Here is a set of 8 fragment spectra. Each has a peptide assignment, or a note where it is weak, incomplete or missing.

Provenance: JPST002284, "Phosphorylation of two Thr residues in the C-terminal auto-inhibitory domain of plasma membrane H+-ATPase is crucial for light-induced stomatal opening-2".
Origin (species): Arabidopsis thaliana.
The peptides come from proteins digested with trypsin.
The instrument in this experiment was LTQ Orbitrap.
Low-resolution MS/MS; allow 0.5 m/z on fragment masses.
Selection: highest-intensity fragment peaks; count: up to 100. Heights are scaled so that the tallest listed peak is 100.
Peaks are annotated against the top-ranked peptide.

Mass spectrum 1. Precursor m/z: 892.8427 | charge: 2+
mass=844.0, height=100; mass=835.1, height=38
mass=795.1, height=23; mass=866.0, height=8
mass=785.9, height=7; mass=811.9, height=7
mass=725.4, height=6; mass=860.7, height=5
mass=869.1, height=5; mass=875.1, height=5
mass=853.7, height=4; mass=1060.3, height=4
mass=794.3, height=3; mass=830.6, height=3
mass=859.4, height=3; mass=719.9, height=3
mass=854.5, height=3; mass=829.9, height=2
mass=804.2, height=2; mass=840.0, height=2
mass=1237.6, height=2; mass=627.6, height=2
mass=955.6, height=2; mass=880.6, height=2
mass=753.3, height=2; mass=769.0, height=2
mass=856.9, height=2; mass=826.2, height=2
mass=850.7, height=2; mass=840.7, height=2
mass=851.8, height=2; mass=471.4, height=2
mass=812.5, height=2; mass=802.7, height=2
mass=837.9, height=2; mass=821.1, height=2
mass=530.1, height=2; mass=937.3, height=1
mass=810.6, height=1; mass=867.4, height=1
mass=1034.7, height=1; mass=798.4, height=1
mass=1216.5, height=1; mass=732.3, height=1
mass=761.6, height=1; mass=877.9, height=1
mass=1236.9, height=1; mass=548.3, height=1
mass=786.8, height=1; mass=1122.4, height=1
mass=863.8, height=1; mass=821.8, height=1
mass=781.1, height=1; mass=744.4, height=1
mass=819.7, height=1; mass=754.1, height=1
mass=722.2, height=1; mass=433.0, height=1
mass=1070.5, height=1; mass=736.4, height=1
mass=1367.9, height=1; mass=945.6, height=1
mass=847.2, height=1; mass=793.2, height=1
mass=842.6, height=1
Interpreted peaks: y6 = 725.4, y8 +DD = 955.6, y10 +S[Phospho]D = 1237.6, b9 = 1060.3, y6-H3PO4 = 627.6, y13-H3PO4 2+ = 719.9, b7-H3PO4 = 732.3, precursor-H3PO4 2+ = 844.0
Top hit: M[Oxidation]TAIDS[Phospho]DDDGVVRS[Phospho]K
Confidence: 0.99
Error: -1.6 ppm; Neutral mass: 1783.671 Da

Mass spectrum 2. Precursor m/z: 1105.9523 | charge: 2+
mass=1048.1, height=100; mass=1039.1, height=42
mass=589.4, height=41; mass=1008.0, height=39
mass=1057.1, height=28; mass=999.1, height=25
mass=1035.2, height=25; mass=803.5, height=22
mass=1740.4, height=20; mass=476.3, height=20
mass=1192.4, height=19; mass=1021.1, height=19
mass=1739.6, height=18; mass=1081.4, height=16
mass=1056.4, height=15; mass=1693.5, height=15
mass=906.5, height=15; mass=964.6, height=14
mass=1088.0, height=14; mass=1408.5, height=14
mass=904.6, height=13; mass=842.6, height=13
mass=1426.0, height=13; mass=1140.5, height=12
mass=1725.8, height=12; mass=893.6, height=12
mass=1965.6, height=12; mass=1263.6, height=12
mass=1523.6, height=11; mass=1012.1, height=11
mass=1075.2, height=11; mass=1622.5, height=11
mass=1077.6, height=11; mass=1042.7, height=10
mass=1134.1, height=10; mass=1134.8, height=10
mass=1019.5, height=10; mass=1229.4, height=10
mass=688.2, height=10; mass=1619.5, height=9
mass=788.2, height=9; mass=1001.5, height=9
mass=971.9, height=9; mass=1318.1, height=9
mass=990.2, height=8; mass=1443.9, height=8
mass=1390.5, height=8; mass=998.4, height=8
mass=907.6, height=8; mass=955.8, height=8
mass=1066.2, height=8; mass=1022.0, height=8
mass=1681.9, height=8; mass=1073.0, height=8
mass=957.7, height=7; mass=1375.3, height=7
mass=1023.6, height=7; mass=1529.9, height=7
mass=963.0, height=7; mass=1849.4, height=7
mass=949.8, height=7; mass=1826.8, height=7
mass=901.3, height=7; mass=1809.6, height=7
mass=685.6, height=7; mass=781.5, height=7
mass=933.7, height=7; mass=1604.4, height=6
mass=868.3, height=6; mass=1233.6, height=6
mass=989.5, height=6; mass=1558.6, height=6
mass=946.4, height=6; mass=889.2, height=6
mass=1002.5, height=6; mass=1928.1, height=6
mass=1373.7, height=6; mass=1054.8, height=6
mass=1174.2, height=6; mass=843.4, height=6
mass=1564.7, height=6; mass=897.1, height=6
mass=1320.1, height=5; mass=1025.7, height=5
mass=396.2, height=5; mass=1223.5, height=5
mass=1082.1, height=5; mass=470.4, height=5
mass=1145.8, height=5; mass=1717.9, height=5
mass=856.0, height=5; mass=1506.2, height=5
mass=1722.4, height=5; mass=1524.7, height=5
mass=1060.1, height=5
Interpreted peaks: y4 = 476.3, y5 +L = 589.4, y7 +DV = 803.5, y8 +T = 904.6, y9 +D = 1019.5, y10 +D = 1134.8, y11 +E = 1263.6, y13 +S[Phospho]Q = 1558.6, y14 +S[Phospho] = 1725.8, y15 +T = 1826.8, y16 2+ +T = 964.6, y17 2+ +I = 1021.1, b10 = 1192.4, b12 +DT = 1408.5, b13 +D = 1523.6, y9-H2O = 1001.5, y12-H2O = 1373.7, y17-H2O 2+ = 1012.1, b12-H2O = 1390.5, b15-H2O = 1717.9, precursor-H3PO4 2+ = 1057.1
Top hit: AVITTS[Phospho]S[Phospho]QEDDTDVLDDVK
Confidence: 0.55
Other possibilities: AVITT[Phospho]SS[Phospho]QEDDTDVLDDVK (prob. 0.20); AVIT[Phospho]TSS[Phospho]QEDDTDVLDDVK (prob. 0.10); AVITT[Phospho]S[Phospho]SQEDDTDVLDDVK (prob. 0.10)
The doubt is over which residue is modified.
Neutral mass: 2209.890 Da

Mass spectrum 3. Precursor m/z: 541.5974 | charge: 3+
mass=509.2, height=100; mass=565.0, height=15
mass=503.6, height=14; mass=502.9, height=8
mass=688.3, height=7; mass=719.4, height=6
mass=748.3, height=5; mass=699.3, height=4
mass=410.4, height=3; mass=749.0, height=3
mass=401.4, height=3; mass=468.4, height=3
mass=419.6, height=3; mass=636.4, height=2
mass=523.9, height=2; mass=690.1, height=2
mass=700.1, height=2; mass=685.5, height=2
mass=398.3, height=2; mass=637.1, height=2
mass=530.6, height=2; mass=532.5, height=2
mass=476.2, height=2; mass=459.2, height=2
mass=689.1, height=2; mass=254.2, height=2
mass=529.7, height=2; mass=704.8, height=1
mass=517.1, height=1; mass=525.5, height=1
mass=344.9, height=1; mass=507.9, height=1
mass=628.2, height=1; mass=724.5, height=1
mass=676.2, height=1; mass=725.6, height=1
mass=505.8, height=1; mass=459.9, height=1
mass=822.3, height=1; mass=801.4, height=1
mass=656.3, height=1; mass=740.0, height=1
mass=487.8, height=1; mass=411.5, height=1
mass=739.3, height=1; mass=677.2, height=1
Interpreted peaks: y6 = 688.3, y7 2+ +L = 401.4, y12-H3PO4 2+ = 636.4, b10-H2O 2+ = 565.0, b13-H3PO4 2+ = 690.1, precursor-H3PO4 3+ = 509.2
Top hit: RPDS[Phospho]ASKLPDSLEK
Confidence: 0.75
Other possibilities: RPDSAS[Phospho]KLPDSLEK (prob. 0.20)
The doubt is over which residue is modified.
Neutral mass: 1621.770 Da

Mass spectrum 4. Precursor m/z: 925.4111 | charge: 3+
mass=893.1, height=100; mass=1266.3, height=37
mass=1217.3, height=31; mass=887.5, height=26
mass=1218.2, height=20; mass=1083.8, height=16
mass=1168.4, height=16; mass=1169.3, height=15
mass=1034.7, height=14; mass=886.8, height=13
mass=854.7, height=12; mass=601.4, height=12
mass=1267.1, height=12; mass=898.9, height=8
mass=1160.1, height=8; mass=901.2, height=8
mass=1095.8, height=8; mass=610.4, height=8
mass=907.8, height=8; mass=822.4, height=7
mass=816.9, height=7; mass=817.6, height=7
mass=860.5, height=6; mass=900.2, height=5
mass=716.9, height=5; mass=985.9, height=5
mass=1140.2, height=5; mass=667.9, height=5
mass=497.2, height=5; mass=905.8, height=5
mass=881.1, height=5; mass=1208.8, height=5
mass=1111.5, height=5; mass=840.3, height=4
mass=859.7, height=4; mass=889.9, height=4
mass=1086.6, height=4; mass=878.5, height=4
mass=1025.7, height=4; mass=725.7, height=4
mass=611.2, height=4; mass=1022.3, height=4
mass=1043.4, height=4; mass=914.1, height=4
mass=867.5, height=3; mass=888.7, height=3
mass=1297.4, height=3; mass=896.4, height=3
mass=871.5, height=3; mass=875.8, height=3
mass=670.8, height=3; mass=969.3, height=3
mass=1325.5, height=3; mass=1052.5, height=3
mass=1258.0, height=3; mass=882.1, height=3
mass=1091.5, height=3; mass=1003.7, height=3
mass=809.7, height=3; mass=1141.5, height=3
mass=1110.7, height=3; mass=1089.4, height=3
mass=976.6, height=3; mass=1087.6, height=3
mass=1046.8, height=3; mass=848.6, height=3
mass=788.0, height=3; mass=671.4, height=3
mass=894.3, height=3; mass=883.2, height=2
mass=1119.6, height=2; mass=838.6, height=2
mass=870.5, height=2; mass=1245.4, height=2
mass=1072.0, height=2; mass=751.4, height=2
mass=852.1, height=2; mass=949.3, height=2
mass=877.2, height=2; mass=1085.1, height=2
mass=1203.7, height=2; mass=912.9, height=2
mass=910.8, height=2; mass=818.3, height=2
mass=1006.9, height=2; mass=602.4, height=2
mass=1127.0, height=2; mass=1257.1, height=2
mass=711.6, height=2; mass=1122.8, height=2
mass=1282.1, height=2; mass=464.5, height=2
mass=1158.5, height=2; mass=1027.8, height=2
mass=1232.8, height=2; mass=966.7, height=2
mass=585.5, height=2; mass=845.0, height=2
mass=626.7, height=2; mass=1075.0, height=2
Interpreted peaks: y6 = 671.4, y10 = 1158.5, y11 +S[Phospho] = 1325.5, y22 3+ = 854.7, b8 = 838.6, b22 2+ = 1266.3, y20-H2O 2+ = 1160.1, b11-H2O 2+ = 601.4, b15-H3PO4 2+ = 817.6, b18-H3PO4 2+ = 1003.7, y19-H2O 2+ or y19-NH3 2+ = 1095.8, b22-H3PO4 2+ or y21 2+ = 1217.3, precursor-H3PO4 3+ = 893.1
Top hit: LVKPEATVHEDDDS[Phospho]DEGWQEAVPK
Confidence: 0.95
Error: -0.2 ppm; Protein's organism: Arabidopsis thaliana; Neutral mass: 2773.211 Da

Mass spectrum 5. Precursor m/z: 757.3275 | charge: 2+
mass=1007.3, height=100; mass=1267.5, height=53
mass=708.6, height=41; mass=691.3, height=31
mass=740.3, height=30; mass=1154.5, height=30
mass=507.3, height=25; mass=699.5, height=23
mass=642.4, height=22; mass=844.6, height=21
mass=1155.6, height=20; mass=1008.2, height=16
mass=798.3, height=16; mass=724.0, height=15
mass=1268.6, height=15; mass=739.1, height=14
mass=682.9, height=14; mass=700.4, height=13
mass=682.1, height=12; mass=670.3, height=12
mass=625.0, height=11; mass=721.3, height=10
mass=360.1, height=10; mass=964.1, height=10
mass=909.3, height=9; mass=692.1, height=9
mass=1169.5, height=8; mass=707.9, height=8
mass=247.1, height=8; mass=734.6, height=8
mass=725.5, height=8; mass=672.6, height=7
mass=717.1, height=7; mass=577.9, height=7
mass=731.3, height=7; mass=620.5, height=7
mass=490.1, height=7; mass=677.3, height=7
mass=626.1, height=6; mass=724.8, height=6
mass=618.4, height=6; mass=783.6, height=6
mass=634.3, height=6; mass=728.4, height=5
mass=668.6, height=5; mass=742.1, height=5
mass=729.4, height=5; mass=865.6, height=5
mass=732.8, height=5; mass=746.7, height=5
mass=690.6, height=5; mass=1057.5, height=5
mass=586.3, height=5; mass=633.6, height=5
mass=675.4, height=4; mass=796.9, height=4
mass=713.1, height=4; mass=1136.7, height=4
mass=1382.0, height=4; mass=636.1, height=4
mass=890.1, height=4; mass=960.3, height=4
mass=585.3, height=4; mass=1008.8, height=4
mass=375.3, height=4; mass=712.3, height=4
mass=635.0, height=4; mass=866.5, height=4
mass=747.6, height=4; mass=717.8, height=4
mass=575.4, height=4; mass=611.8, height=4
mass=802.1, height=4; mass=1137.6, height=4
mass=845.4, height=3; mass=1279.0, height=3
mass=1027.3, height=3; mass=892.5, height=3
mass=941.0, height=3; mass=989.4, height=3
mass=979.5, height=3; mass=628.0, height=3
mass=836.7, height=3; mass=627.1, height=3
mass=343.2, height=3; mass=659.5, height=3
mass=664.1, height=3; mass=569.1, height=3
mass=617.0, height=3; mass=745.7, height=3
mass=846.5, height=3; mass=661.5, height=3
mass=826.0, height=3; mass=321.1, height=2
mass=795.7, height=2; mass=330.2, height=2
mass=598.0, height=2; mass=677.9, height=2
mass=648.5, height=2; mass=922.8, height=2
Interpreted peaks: y2 +NN = 247.1, y3 +I = 360.1, y4 +F = 507.3, y5 +Y = 670.3, b6 = 731.3, b8 +LY = 1007.3, b9 +F = 1154.5, b10 +I = 1267.5, b11 2+ +N = 691.3, y3-NH3 = 343.2, b5-NH3 = 586.3, b8-H3PO4 = 909.3, b8-H2O = 989.4, b10-H3PO4 = 1169.5, b11-H3PO4 2+ = 642.4, precursor-H3PO4 2+ = 708.6, b8 isotope = 1008.2, b9 isotope = 1155.6, b10 isotope = 1268.6
Top hit: S[Phospho]PSHNQLYFINN
Confidence: 0.90
Other possibilities: SPS[Phospho]HNQLYFINN (prob. 0.10)
The doubt is over which residue is modified.
Error: +0.4 ppm; Neutral mass: 1512.640 Da

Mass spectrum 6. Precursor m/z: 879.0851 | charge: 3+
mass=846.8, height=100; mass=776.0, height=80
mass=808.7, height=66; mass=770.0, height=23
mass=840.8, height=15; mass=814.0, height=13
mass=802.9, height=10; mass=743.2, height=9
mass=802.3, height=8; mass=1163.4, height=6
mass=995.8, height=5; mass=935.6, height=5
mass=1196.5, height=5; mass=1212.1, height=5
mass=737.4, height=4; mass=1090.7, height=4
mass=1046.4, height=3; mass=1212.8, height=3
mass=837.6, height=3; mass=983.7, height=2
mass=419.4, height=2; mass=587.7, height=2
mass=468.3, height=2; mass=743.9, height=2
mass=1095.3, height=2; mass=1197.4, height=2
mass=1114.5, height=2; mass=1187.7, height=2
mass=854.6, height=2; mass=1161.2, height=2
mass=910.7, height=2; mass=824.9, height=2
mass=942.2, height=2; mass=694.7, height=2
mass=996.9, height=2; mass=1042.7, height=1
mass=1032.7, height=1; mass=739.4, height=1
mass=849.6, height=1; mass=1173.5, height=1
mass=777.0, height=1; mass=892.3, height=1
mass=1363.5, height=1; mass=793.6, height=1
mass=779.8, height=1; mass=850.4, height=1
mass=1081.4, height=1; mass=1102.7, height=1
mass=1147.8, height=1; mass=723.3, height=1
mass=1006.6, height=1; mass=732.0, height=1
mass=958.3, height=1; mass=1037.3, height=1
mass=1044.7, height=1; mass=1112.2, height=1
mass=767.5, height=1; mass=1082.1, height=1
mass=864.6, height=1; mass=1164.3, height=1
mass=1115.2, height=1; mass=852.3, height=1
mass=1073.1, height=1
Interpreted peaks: y8 = 935.6, y8 2+ = 468.3, y13 2+ = 743.9, y20 2+ = 1095.3, y22 2+ +PH = 1212.1, y8-H3PO4 = 837.6, y19-H3PO4 2+ = 995.8, y21-H2O 3+ = 770.0, y23-H3PO4 2+ = 1212.8, b16-H3PO4 2+ = 802.3, b19-H3PO4 2+ = 983.7, y21 3+ or y22-H3PO4 3+ = 776.0, y14 2+ or y22 3+ = 808.7, precursor-H3PO4 3+ = 846.8
Top hit: LVPHTVASQSEVDVAS[Phospho]PVS[Phospho]EKAPK
Confidence: 0.98
Error: -0.3 ppm; Neutral mass: 2634.233 Da

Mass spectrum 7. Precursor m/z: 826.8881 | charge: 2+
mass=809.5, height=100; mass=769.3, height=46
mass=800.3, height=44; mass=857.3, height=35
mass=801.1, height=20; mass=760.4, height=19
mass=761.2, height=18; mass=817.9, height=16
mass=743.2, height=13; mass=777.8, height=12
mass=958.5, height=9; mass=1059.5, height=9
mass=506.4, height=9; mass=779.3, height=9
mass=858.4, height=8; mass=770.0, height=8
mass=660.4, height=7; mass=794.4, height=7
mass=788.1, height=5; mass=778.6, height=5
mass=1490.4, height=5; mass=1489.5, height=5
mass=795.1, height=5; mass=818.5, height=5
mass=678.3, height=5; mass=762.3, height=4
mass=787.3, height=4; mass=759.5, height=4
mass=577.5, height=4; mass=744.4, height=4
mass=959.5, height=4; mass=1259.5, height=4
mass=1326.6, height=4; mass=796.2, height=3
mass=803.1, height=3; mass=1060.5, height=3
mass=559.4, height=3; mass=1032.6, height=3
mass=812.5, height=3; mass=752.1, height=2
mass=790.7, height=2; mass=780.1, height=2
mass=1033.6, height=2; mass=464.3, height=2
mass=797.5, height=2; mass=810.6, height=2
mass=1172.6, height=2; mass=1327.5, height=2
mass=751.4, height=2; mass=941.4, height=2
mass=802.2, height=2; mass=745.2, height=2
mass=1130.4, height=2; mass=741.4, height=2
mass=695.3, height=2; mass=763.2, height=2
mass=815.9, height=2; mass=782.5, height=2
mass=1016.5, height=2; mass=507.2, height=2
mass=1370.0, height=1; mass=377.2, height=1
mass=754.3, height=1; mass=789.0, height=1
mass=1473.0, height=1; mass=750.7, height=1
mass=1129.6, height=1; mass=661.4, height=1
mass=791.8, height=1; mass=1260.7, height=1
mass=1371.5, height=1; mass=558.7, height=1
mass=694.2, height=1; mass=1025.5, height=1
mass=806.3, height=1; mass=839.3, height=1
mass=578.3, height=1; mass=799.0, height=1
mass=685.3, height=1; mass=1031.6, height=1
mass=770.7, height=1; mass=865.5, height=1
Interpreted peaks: y4 = 506.4, y6 +SS[Phospho] = 760.4, y7 +P = 857.3, y8 +T = 958.5, y9 +T = 1059.5, y10 +L = 1172.6, y11 +S = 1259.5, y6-NH3 = 743.2, y7-H3PO4 = 759.5, b4-NH3 = 464.3, b6-NH3 = 678.3, b7-NH3 = 779.3, b12-NH3 = 1326.6, precursor-H3PO4 2+ = 777.8, precursor-H2O 2+ = 817.9, y4 isotope = 507.2, y6-NH3 isotope = 744.4, b7-NH3 isotope = 780.1, y7 isotope = 858.4, y8 isotope = 959.5, y9 isotope = 1060.5, y11 isotope = 1260.7, b12-NH3 isotope = 1327.5
Top hit: QHQSLTTPSS[Phospho]PVYK
Confidence: 0.70
Other possibilities: QHQSLTTPS[Phospho]SPVYK (prob. 0.30)
The doubt is over which residue is modified.
Neutral mass: 1651.762 Da

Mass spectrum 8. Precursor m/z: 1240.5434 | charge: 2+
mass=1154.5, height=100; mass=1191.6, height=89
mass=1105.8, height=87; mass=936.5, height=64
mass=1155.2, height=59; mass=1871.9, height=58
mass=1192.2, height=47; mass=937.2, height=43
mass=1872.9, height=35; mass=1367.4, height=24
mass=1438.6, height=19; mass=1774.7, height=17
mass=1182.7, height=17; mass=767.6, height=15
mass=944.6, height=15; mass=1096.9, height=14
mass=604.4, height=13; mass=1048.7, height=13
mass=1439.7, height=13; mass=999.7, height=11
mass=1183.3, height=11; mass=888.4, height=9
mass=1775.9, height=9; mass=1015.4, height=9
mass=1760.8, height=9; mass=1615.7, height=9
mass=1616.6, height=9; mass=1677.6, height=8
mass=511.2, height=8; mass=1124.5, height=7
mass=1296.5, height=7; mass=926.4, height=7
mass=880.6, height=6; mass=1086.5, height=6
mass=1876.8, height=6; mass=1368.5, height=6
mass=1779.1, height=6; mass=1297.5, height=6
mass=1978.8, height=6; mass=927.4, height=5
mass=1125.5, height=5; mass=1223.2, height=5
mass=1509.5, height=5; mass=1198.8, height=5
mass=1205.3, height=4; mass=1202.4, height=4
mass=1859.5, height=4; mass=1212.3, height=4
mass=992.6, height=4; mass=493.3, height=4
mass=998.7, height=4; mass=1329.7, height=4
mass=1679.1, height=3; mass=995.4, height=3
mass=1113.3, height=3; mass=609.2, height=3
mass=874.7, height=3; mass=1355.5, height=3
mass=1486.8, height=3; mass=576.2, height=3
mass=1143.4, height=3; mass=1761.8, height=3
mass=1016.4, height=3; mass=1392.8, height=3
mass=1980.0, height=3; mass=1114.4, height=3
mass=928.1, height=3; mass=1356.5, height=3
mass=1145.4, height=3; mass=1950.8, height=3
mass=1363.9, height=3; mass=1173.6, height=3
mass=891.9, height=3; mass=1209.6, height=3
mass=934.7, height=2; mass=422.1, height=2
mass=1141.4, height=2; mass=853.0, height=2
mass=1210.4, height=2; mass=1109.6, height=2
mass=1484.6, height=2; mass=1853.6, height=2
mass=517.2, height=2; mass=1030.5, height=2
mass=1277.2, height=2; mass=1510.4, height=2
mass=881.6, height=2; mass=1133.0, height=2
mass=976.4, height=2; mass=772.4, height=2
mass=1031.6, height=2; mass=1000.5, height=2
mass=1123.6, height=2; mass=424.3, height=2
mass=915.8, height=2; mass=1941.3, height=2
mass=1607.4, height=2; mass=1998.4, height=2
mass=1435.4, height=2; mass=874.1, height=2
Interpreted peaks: y5 = 517.2, y6 +S = 604.4, y7 +Y = 767.6, y8 +I = 880.6, y9 +D = 995.4, y10 +E = 1124.5, y12 +GD = 1296.5, y13 +A = 1367.4, y14 +A = 1438.6, y17 +PAA = 1677.6, y18 +P = 1774.7, y18 2+ = 888.4, y19 +P = 1871.9, y19 2+ = 936.5, y21 2+ +GS[Phospho] = 1048.7, y23 2+ +PD = 1154.5, b6 = 609.2, b12 = 1113.3, b19 = 1876.8, y21-H3PO4 2+ = 999.7, y22-H2O 2+ = 1096.9, b6-H3PO4 = 511.2, b11-H3PO4 = 944.6, b12-H3PO4 = 1015.4, b13-H3PO4 = 1086.5, b14-H3PO4 = 1143.4, b18-H3PO4 = 1615.7, b21-H3PO4 = 1978.8, y22 2+ or y23-H3PO4 2+ = 1105.8, precursor-H3PO4 2+ = 1191.6, y8 isotope = 881.6, b12-H3PO4 isotope = 1016.4, b12 isotope = 1114.4, y10 isotope = 1125.5, y12 isotope = 1297.5, y13 isotope = 1368.5, y14 isotope = 1439.7, b18-H3PO4 isotope = 1616.6, y19 isotope = 1872.9, b21-H3PO4 isotope = 1980.0
Top hit: TAPDGS[Phospho]PPPAAAAGDEDIYSIDAAK
Confidence: 0.98
Error: -2.8 ppm; Neutral mass: 2479.072 Da